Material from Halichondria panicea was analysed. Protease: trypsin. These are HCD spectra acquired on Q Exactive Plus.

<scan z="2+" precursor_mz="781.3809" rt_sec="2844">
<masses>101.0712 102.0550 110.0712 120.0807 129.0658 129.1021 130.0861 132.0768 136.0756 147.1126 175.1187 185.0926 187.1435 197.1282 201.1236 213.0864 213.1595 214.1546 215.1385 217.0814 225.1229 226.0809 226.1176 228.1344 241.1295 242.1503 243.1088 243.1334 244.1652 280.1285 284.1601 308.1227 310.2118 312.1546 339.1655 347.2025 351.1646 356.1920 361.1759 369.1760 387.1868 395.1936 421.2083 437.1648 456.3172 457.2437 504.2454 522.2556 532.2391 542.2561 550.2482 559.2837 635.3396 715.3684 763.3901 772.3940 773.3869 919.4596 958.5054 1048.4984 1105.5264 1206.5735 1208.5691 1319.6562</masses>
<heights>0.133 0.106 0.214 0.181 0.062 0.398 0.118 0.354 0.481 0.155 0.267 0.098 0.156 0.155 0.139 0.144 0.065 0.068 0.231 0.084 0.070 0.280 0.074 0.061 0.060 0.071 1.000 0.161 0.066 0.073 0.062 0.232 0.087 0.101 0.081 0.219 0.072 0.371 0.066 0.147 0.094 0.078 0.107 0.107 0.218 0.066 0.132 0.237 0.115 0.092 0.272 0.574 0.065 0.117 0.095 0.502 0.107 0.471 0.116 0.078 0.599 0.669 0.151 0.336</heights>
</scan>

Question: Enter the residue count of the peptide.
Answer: 15 amino acid residues.

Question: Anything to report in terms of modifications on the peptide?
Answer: Nope.

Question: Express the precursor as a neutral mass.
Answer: A neutral mass of 1560.747 Da follows from (m/z − 1.00728) × 2.

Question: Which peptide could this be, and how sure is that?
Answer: NQLTGEFGGVPDTAR
P(correct): 0.99

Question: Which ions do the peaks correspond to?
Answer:
b(2) 243.1088
y(12) 1206.5735
y(11) 1105.5264
y(5) 559.2837
y(8) 772.3940
y(9) 919.4596
b(3) 356.1920
y(13) 1319.6562
b(2)-NH3 226.0809
y(1) 175.1187
int(LT) 215.1385
y(3) 347.2025
imm F 120.0807
int(LT-CO) 187.1435
int(VP) 197.1282
int(GVPD) 369.1760
int(PD) 213.0864
imm Q 101.0712
y(7) 715.3684
imm E 102.0550
int(VPD) 312.1546
int(PD-CO) 185.0926
y(5)-NH3 542.2561
int(DT) 217.0814
b(3)-NH3 339.1655
y(10) 1048.4984
int(QL) 242.1503
int(QL-CO) 214.1546
b(4) 457.2437

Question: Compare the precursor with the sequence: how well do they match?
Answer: The calculated value is m/z 781.3839, and the resulting error is -3.8 ppm.